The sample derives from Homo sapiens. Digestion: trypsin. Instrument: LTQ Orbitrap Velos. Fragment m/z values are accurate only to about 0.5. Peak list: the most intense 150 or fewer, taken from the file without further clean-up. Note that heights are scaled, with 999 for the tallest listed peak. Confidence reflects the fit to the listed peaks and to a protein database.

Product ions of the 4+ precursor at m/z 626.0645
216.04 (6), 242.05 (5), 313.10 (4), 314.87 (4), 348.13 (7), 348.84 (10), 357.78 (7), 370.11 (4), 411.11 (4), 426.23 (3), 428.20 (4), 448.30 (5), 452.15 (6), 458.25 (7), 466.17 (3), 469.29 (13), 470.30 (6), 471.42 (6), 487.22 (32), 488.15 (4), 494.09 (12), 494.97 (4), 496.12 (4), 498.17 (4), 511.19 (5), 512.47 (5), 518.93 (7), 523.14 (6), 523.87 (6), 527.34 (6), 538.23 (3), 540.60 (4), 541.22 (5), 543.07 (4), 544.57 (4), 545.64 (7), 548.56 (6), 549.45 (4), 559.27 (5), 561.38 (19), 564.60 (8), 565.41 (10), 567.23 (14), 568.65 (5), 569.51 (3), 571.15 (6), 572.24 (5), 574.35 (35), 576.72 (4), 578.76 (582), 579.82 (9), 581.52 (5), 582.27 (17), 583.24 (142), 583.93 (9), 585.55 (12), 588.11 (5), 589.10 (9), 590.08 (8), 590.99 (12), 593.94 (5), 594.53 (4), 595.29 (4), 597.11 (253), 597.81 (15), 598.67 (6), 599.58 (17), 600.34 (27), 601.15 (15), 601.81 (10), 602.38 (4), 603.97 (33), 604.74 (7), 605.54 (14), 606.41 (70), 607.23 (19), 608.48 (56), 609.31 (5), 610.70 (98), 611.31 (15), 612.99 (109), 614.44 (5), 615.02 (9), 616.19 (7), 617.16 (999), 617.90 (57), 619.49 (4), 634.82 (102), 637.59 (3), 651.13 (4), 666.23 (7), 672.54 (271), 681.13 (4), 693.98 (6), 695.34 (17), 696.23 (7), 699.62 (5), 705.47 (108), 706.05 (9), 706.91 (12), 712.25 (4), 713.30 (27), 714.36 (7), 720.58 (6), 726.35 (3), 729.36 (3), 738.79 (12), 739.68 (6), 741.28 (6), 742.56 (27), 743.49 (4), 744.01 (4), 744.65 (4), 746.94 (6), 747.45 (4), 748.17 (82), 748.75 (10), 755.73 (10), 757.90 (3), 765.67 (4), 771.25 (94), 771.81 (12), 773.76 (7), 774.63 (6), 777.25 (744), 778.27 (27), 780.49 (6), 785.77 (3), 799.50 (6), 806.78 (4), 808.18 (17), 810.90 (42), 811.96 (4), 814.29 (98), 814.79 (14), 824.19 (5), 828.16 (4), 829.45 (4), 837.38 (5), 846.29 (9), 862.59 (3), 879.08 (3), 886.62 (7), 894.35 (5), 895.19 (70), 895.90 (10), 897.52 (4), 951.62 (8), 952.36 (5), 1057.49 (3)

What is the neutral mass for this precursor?
By the relation M = (m/z − 1.00728) × 4, M is 2500.229 Da.

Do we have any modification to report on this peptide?
Yes. What should be reported: oxidation on M13.

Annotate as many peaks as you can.
* 895.19 = y16(2+)
* 597.11 = y16(3+)
* 634.82 = y17(3+) +L
* 705.47 = y19(3+) +VL
* 748.17 = y20(3+) +Q
* 777.25 = y21(3+) +S
* 810.90 = y22(3+) +T
* 487.22 = b5
* 600.34 = b6 +L
* 713.30 = b7 +L
* 771.25 = y21-H2O(3+)
* 583.24 = b6-NH3
* 672.54 = y18(3+) or y12-H2O(2+)
* 488.15 = b5 iso1
* 714.36 = b7 iso1

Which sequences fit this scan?
ATSQVLLPSKDVM(+15.99)QGTDEHVVCK [95%]